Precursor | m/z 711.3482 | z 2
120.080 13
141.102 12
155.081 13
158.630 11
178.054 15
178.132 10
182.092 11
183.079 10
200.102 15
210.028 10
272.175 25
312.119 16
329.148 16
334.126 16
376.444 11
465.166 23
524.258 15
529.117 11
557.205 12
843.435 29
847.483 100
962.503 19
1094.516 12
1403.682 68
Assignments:
y3 +WYR: 524.258
y6 +PIL: 847.483
y7 +D: 962.503
b2 +QA: 200.102
b3 +E: 329.148
b2-18: 182.092
b2-17: 183.079
b3-17: 312.119
b5-18: 557.205
Candidates: {"QAEMDPILWYR": 0.99}
PTMs: none; Molecular formula: C65H96N16O18S; Calculated mass: 1420.6809 Da; Precursor mass error: +0.7 ppm; Bond coverage: 5 of 10; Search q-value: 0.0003; From protein: Zinc finger protein 609 (ZNF609, O15014); Position in protein: 1123-1133; Species: Homo sapiens; Precursor neutral mass: 1420.682 Da

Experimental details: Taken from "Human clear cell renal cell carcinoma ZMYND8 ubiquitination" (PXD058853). Source organism: Homo sapiens. Sample conditions: strain: HEK293T; material: cell lysate immunoprecipitate; genotype: overexpression of tagged ZMYND8, ubiquitin and SPOP. Cleavage enzyme: trypsin. Acquired on LTQ Orbitrap Elite. Charge deconvolution was applied to those fragments whose charge was readable.